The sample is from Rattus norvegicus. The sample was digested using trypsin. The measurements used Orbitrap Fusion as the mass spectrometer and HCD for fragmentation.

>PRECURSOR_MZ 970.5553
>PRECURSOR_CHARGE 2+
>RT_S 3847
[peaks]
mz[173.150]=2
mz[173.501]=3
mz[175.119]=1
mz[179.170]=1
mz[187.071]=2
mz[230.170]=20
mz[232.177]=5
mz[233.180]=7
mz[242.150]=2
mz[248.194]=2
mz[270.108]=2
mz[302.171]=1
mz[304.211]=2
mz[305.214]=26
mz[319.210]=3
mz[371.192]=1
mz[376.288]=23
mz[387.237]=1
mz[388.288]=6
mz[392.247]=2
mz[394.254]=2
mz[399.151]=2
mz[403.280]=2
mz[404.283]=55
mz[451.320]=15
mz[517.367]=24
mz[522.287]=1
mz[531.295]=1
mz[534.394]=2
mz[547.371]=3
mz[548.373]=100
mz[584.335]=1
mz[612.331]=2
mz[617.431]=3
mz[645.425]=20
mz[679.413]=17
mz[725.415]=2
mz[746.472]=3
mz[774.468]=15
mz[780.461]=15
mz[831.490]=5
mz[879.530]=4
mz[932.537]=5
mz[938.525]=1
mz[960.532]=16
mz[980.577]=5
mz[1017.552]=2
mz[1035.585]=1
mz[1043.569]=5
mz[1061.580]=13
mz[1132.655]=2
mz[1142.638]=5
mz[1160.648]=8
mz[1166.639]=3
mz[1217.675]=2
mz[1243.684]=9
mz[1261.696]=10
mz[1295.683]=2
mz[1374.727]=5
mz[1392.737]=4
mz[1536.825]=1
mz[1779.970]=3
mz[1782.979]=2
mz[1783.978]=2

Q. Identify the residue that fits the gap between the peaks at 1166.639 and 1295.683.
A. Difference 129.044, in line with glutamate (E) (residue mass 129.043).

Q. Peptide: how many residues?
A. Length: 12 residues.

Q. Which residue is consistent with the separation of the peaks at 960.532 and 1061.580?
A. Gap 101.048: threonine (T), residue mass 101.048.

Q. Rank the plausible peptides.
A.
- (+304.21)-VLQEGETVTMPK(+304.21), almost certain, 99%

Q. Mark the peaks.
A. 451.320 y_1, 548.373 y_2, 679.413 y_3, 780.461 y_4, 879.530 y_5, 980.577 y_6, 1166.639 y_8, 1295.683 y_9, 1536.825 y_11, 404.283 b_1, 517.367 b_2, 645.425 b_3, 774.468 b_4, 831.490 b_5, 960.532 b_6, 1061.580 b_7, 1160.648 b_8, 1261.696 b_9, 1392.737 b_10, 1043.569 b_7-H2O, 1142.638 b_8-H2O, 1243.684 b_9-H2O, 1374.727 b_10-H2O, 376.288 a_1, 617.431 a_3, 746.472 a_4, 932.537 a_6, 1132.655 a_8, 187.071 int. EG, 242.150 int. LQ, 302.171 int. TVT, 371.192 int. LQE, 305.214 cleaved tag

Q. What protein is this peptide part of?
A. Glutathione hydrolase 1 proenzyme (Ggt1, P07314), residues 200 to 211.

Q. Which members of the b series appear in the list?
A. b1, b2, b3, b4, b5, b6, b7, b8, b9 and b10.

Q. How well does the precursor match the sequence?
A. Taking 970.5545 as the calculated m/z, the error equals +0.8 ppm.

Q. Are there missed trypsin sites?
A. None were missed.